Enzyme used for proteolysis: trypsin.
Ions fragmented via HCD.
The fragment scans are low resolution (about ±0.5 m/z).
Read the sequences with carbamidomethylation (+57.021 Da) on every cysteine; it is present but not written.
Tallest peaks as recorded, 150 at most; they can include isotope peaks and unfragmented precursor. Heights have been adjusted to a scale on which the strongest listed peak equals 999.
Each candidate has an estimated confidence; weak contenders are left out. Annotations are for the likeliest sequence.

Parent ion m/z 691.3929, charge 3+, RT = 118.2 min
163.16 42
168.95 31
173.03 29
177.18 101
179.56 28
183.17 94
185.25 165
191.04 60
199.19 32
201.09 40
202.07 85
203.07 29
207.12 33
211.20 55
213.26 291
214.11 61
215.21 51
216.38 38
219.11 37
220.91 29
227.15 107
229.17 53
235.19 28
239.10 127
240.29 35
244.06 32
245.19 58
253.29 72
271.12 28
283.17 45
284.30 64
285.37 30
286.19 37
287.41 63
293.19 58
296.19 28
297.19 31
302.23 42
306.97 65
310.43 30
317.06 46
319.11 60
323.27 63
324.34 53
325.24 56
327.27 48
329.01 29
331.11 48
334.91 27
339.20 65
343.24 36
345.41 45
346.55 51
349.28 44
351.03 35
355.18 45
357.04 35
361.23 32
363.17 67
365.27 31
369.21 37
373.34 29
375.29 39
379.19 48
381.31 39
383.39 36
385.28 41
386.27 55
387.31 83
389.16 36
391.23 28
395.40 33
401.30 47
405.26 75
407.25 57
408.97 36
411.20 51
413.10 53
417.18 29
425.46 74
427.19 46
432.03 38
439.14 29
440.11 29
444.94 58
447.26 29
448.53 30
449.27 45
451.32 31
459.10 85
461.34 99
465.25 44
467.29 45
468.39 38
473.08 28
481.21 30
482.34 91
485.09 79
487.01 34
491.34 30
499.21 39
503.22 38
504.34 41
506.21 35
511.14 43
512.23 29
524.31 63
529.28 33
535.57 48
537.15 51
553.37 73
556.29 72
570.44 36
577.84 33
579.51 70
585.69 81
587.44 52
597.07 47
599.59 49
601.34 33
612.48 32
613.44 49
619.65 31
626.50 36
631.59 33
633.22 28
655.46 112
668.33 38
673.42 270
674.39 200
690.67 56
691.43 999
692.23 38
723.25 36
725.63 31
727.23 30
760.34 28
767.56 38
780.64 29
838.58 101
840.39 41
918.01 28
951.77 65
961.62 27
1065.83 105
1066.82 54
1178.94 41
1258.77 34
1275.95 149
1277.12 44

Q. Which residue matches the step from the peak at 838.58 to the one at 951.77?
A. gap=113.19; residue=leucine or isoleucine (L/I); residue mass=113.08

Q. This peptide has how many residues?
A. It contains 19 residues.

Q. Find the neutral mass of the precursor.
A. Take the m/z, subtract 1.00728, multiply what remains by 3, and you get 2071.157 Da.

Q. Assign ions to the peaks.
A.
213.26 → b2+
185.25 → a2+
1275.95 → y11+
1065.83 → y9+
838.58 → y7+
482.34 → y4+
951.77 → y8+
284.30 → b3+
1066.82 → y9+ M+1
1277.12 → y11+ M+1
381.31 → y3+

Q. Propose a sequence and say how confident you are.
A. VLALASLEPLNLDQITSFK - firm, 99%

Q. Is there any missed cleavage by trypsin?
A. Count: 0.